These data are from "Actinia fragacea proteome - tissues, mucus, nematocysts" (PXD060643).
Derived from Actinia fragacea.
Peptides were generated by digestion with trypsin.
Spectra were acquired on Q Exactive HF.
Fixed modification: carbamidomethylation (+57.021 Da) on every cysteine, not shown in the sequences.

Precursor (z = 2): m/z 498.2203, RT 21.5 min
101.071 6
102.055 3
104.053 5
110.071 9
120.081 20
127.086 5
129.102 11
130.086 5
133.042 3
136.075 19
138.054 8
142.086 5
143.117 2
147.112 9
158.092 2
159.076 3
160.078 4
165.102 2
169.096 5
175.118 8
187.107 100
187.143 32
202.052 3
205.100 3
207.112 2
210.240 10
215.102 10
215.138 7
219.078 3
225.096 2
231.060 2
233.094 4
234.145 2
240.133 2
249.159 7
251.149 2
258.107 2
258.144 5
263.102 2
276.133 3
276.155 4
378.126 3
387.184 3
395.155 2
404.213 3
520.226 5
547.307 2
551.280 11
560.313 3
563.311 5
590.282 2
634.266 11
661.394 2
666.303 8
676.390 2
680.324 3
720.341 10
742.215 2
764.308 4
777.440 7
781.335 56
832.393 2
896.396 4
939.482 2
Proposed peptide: DVDDFQEK, probability 0.99
Modifications: none; Chemical formula: C42H62N10O18; Theoretical neutral mass: 994.4244 Da; Error: +1.7 ppm; Explained intensity: 55%; Bond coverage: 6 of 7; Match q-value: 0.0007; Residues whose order the peaks leave open: D1-V2
Interpreted peaks:
101.071 6 immonium Q
102.055 3 immonium E
104.053 5 none
110.071 9 none
120.081 20 immonium F
127.086 5 none
129.102 11 y1-H2O
130.086 5 y1-NH3
133.042 3 none
136.075 19 none
138.054 8 none
142.086 5 none
143.117 2 none
147.112 9 y1
158.092 2 none
159.076 3 none
160.078 4 none
165.102 2 none
169.096 5 none
175.118 8 none
187.107 100 a2
187.143 32 none
202.052 3 none
205.100 3 none
207.112 2 none
210.240 10 none
215.102 10 b2
215.138 7 none
219.078 3 none
225.096 2 none
231.060 2 internal DD
233.094 4 none
234.145 2 none
240.133 2 none
249.159 7 none
251.149 2 none
258.107 2 internal QE
258.144 5 y2-H2O
263.102 2 internal DF
276.133 3 internal FQ
276.155 4 y2
378.126 3 internal DDF
387.184 3 y3-NH3
395.155 2 none
404.213 3 y3
520.226 5 none
547.307 2 none
551.280 11 y4
560.313 3 none
563.311 5 none
590.282 2 none
634.266 11 none
661.394 2 none
666.303 8 y5
676.390 2 none
680.324 3 none
720.341 10 none
742.215 2 none
764.308 4 y6-NH3
777.440 7 none
781.335 56 y6
832.393 2 none
896.396 4 none
939.482 2 none